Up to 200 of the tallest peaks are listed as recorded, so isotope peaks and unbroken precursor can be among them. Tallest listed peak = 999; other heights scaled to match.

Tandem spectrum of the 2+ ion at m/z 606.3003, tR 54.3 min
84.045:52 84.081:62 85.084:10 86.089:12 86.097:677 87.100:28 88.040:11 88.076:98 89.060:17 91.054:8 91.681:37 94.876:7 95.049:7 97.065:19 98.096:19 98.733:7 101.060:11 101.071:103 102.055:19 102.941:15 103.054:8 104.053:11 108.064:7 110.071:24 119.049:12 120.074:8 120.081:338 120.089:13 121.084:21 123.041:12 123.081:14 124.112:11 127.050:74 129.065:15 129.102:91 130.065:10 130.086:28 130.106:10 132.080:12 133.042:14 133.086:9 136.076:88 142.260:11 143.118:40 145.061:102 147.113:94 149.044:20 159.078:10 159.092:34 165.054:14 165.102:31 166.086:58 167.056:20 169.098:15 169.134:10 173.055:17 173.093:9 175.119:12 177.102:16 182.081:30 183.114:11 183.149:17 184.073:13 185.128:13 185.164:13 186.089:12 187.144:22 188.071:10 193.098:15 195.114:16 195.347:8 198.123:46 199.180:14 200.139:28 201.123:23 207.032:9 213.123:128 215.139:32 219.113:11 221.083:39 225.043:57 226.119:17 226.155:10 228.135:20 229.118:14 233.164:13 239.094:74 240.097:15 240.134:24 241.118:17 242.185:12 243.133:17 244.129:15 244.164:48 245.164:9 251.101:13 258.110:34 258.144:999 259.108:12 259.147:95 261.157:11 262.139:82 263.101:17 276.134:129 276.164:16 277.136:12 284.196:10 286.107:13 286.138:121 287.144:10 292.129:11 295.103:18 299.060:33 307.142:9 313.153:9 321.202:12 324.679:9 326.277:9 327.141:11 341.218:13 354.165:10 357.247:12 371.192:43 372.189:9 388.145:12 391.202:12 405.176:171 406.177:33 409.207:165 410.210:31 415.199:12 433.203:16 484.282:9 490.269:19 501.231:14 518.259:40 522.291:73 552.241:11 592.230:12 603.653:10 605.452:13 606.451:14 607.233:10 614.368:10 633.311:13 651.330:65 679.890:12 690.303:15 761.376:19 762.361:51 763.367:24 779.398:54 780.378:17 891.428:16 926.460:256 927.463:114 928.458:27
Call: (+57.02)-DIFQEIFDK - 0.85; else something unlisted - 0.15
PTMs: carbamidomethylation on the N-terminus
Formula: C56H82N12O18
Error: -0.8 ppm
Bonds covered: 8 of 8
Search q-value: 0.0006
Fragment assignments:
147.113 y1 +K
262.139 y2 +D
409.207 y3 +F
522.291 y4 +I
651.330 y5 +E
779.398 y6 +Q
926.460 y7 +F
173.055 b1 +(+57.02)-D
286.138 b2 +I
433.203 b3 +F
690.303 b5 +QE
129.102 y1-18
130.086 y1-17
244.129 y2-18
761.376 y6-18
762.361 y6-17
415.199 b3-18
145.061 a1
258.144 a2
215.139 int EI-28
233.164 int IF-28
240.097 int QE-18
243.133 int EI
258.110 int QE
261.157 int IF
263.101 int FD
276.134 int FQ
371.192 int QEI
405.176 int FQE
518.259 int IFQE
84.045 imm E-18
84.081 imm K-17
86.097 imm L/I
88.040 imm D
101.071 imm Q
102.055 imm E
120.081 imm F
85.084 imm K-17+i
87.100 imm L/I+i
121.084 imm F+i
130.106 y1-18+i
259.147 a2+i
277.136 int FQ+i
287.144 b2+i
406.177 int FQE+i
410.210 y3+i
763.367 y6-17+i
927.463 y7+i
928.458 y7+2i

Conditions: Conditions of this sample: material: liver. Proteins were cut into peptides with trypsin. Fragmentation was carried out by HCD.